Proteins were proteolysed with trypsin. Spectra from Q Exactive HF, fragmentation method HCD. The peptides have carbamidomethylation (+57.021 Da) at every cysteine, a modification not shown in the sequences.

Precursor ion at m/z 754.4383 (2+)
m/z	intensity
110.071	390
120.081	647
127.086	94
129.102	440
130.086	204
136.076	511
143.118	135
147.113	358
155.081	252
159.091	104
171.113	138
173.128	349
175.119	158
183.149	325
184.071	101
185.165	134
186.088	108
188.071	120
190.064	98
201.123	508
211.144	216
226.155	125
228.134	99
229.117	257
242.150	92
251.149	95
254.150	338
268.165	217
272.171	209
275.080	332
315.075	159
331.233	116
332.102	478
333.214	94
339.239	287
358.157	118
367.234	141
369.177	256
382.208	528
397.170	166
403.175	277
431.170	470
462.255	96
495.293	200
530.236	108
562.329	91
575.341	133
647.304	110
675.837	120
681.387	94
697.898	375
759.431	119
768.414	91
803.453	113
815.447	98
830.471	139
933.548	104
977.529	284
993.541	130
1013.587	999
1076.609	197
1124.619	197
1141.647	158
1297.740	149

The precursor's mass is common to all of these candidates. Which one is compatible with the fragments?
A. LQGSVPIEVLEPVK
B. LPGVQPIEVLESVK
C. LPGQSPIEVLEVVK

It is B, LPGVQPIEVLESVK. Count of matched b and y ions: 3 for A, 14 for B and 5 for C.

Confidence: 0.99
Peak annotations: y1-H2O 129.102; y1-NH3 130.086; y1 147.113; a2 183.149; b2 211.144; internal-PGV 254.150; b3 268.165; y3 333.214; a4 339.239; b4 367.234; internal-PGVQ 382.208; y4 462.255; b5 495.293; y5 575.341; internal-PIEVLE 681.387; y13^2+ 697.898; y7 803.453; b9 933.548; y9 1013.587; y10-NH3 1124.619; y10 1141.647; y12 1297.740